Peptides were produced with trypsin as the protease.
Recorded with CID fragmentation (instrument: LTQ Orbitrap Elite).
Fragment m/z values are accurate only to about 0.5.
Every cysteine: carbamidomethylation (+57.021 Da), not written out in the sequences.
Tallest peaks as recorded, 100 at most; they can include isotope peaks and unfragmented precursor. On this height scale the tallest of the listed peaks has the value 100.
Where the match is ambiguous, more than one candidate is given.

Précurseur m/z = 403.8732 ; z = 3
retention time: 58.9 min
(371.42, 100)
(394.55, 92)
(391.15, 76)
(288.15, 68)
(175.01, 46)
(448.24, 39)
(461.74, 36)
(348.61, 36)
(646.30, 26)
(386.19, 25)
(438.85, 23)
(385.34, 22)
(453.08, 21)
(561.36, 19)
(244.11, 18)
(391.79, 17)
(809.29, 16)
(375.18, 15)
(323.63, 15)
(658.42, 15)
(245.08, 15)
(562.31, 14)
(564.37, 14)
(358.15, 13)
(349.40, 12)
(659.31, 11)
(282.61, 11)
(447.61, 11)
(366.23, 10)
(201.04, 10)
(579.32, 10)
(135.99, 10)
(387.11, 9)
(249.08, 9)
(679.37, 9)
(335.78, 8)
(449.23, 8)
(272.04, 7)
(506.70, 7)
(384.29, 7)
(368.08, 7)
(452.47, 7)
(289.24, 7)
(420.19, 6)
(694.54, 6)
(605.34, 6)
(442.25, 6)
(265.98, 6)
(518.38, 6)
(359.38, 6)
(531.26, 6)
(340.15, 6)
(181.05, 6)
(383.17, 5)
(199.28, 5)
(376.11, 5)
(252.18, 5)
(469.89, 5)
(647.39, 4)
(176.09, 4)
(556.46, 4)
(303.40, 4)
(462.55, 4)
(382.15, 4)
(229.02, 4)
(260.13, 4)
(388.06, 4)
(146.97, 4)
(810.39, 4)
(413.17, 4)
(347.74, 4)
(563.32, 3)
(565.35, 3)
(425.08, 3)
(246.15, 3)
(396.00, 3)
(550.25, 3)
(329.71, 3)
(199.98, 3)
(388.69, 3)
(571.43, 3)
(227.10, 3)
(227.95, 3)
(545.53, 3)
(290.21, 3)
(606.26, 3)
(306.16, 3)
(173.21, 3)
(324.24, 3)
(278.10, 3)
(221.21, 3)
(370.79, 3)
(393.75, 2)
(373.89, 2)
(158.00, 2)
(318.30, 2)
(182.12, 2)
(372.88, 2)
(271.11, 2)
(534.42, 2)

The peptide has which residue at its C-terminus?
R, arginine.

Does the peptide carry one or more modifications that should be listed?
No.

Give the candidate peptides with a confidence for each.
DRVCDYLIR (prob. 99%)

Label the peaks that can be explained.
imm Y = 135.99; y1 = 175.01; a2 = 244.11; b2 = 272.04; y4²⁺ = 282.61; y2 = 288.15; b5²⁺ = 323.63; b7²⁺ = 461.74; b4 = 531.26; y4 = 564.37; y4 M+1 = 565.35; b5 = 646.30; b5 M+1 = 647.39; y5 = 679.37; b6 = 809.29; b6 M+1 = 810.39

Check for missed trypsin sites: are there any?
n = 1; after R2.

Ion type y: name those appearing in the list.
y1, y2, y4 and y5.